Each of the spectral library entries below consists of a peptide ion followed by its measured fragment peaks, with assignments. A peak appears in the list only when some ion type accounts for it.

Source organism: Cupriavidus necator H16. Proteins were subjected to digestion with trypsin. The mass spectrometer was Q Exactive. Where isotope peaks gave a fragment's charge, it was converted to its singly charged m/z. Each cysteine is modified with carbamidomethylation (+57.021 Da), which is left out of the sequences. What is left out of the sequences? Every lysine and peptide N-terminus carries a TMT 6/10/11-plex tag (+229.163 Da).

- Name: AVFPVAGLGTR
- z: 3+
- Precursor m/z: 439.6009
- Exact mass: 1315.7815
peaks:
112.088: 4 "imm. R-NH3"
120.082: 28 "imm. F"
143.119: 5 "int VA-CO"
158.093: 8 "y1-NH3+"
159.077: 3 "int GT"
169.135: 7 "int PV-CO"
171.114: 3 "int VA"
175.120: 16 "y1+"
197.130: 3 "int PV"
228.135: 2 "int VAG"
230.172: 15 "tag ion"
259.142: 3 "y2-NH3+"
273.214: 6 "a1+"
301.209: 19 "b1+"
316.163: 7 "y3-NH3+"
333.190: 12 "y3+"
372.283: 8 "a2+"
400.278: 50 "b2+"
446.274: 5 "y4+"
486.270: 2 "y5-NH3+"
503.296: 23 "y5+"
519.352: 9 "a3+"
547.347: 100 "b3+"
574.333: 44 "y6+"
644.400: 6 "b4+"
673.402: 9 "y7+"
715.474: 2 "a5+"
743.468: 4 "b5+"
770.454: 3 "y8+"
END
Reliability: firm, 99%

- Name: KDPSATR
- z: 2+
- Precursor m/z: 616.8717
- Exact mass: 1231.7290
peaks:
112.088: 3 "imm. R-NH3"
158.093: 3 "y1-NH3+"
175.120: 18 "y1+"
230.171: 26 "tag ion"
256.130: 2 "int PSA"
513.279: 5 "y5-H2O+"
514.263: 4 "y5-NH3+"
531.290: 100 "y5+"
559.436: 2 "a1+"
587.430: 5 "b1+"
607.869: 3 "parent-H2O++"
702.457: 78 "b2+"
957.581: 4 "b5+"
1232.742: 97 "parent+"
END
Reliability: good, 85%

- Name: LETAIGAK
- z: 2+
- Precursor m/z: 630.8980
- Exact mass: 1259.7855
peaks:
230.172: 69 "tag ion"
315.261: 10 "a1+"
343.256: 15 "b1+"
376.278: 19 "y1+"
447.315: 4 "y2+"
472.299: 8 "b2+"
504.337: 13 "y3+"
617.422: 5 "y4+"
644.385: 9 "b4+"
757.469: 5 "b5+"
789.508: 5 "y6+"
814.491: 4 "b6+"
918.550: 5 "y7+"
1260.796: 100 "parent+"
END
Reliability: firm, 99%

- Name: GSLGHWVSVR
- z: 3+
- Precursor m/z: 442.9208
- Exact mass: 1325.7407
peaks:
110.072: 100 "imm. H"
112.088: 5 "imm. R-NH3"
158.093: 12 "y1-NH3+"
159.093: 38 "imm. W"
159.114: 7 "int VS-CO"
175.120: 37 "y1+"
187.109: 6 "int VS"
230.172: 34 "tag ion"
344.195: 7 "y3-NH3+"
346.230: 5 "a2+"
361.222: 11 "y3+"
374.226: 15 "b2+"
459.315: 9 "a3+"
460.290: 25 "y4+"
487.310: 15 "b3+"
544.331: 50 "b4+"
646.369: 26 "y5+"
653.395: 16 "a5+"
681.391: 16 "b5+"
END
Reliability: firm, 99%